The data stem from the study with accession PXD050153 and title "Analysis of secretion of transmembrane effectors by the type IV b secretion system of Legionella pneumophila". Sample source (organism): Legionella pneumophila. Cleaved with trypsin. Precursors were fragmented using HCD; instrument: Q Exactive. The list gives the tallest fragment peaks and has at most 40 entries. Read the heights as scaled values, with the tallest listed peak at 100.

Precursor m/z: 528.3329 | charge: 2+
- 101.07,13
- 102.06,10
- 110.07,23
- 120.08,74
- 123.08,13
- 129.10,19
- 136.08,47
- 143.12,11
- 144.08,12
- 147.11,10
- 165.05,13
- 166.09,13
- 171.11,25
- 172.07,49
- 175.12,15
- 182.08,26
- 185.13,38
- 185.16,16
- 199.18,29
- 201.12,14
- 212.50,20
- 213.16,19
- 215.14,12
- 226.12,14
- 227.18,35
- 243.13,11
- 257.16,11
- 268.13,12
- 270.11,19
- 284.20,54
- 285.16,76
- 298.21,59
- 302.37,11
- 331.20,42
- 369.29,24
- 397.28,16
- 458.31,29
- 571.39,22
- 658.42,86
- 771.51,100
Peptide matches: {"NGLLSIGLIR": "99%"}
Mass error: +1.3 ppm; Intensity explained: 42%; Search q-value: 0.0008; Source protein: Hsp20 family protein (JBJ86_10465, A0AAN5PHZ3); Protein positions: 128-137; Measured neutral mass: 1054.651 Da
Fragment annotation: 771.51 [y7+] | 658.42 [y6+] | 285.16 [b3+] | 284.20 [int(GLL)] | 172.07 [b2+] | 458.31 [y4+] | 571.39 [y5+] | 397.28 [int(IGLI)] | 175.12 [y1+] | 268.13 [b3-NH3+] | 144.08 [a2+] | 257.16 [a3+]